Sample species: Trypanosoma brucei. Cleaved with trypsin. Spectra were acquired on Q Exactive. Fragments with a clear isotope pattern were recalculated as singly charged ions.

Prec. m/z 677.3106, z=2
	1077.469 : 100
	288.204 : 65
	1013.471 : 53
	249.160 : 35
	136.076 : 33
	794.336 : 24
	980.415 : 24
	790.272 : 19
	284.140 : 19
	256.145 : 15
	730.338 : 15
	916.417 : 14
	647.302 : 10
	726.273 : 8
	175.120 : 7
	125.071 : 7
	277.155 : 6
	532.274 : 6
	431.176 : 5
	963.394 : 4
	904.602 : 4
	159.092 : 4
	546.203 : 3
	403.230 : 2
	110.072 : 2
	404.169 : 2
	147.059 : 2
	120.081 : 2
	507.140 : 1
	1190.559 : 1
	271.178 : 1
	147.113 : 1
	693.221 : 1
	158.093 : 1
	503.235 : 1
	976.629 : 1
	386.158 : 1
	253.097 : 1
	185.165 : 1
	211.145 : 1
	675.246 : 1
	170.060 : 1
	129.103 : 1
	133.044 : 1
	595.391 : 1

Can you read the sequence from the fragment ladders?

Precursor m/z = 677.3106, charge = 2+, neutral mass = 1352.607 Da.

Start at 19.018 (water plus a proton) and follow the y series from the C-terminus:
y1 175.120: +156.102 = R
y2 288.204: +113.084 = L/I
y3 403.230: +115.026 = D
y4 532.274: +129.044 = E
y5 647.302: +115.028 = D
y6 794.336: +147.034 = M(+15.99)
y7 980.415: +186.079 = W
y8 1077.469: +97.054 = P
y9 1190.559: +113.090 = L/I
From the final y ion to the full peptide (MH+): 163.05 = Y

Match = YLPWM[+15.9949]DEDIR, mass (calc.) = 1352.607 Da. Caveat: nothing in these steps tells L from I.

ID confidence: confident
Explained peaks: y1 175.12 | y2 288.20 | y3 403.23 | y4 532.27 | y5 647.30 | y6 794.34 | y7 980.42 | y8 1077.47 | y9 1190.56 | b2 277.16 | y1-NH3 158.09 | y2-NH3 271.18 | y6-CH4SO 730.34 | y7-CH4SO 916.42 | y7-NH3 963.39 | y8-CH4SO 1013.47 | a2 249.16 | internal LP 211.15 | internal PW-CO 256.15 | internal PW 284.14 | internal PWM[+15.9949] 431.18 | internal M[+15.9949]DED 507.14 | internal PWM[+15.9949]D 546.20 | internal PWM[+15.9949]DE 675.25 | internal PWM[+15.9949]DED 790.27 | Y immonium 136.08 | W immonium 159.09